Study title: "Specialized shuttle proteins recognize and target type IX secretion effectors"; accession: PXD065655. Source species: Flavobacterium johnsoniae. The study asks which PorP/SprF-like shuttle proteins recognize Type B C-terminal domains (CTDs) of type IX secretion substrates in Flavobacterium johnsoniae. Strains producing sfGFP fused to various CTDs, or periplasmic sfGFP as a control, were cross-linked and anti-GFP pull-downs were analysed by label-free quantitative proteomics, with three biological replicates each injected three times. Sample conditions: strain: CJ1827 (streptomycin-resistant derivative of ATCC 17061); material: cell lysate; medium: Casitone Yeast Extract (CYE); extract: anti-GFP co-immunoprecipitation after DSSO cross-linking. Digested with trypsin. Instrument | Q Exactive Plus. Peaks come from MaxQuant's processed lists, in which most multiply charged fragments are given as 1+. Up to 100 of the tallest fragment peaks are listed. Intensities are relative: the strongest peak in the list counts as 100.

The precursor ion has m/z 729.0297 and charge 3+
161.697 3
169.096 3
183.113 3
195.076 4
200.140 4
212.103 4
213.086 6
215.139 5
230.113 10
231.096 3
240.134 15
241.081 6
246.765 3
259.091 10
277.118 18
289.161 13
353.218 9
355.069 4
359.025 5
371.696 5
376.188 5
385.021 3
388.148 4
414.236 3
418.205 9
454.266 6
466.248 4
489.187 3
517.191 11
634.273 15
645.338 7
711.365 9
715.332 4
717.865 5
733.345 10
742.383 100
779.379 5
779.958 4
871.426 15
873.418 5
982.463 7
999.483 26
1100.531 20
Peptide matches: {"EEFEVVPAALTQEPNIENR": 0.99}
Monoisotopic mass: 2184.0699 Da | Precursor error: -1.2 ppm | Explained intensity: 84% | Cleavages seen: 10 of 18 | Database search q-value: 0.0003 | Precursor neutral mass: 2184.067 Da | Residues the ladder does not order: F3-V5, P7-L10, N15-I16, N18-R19
Fragment matches: 169.096 (int PA), 212.103 (int PN), 215.139 (int LT), 230.113 (int TQ), 231.096 (a2), 240.134 (int PAA), 241.081 (b2-H2O), 259.091 (b2), 277.118 (int EF), 289.161 (y2), 353.218 (int PAAL), 371.696 (y6^2), 376.188 (int FEV), 388.148 (b3-H2O), 414.236 (int ALTQ), 418.205 (y3), 454.266 (int PAALT), 517.191 (b4-H2O), 634.273 (b5), 645.338 (y5), 715.332 (b6-H2O), 717.865 (y13-H2O^2), 733.345 (b6), 742.383 (y6), 871.426 (y7), 982.463 (y8-NH3), 999.483 (y8), 1100.531 (y9)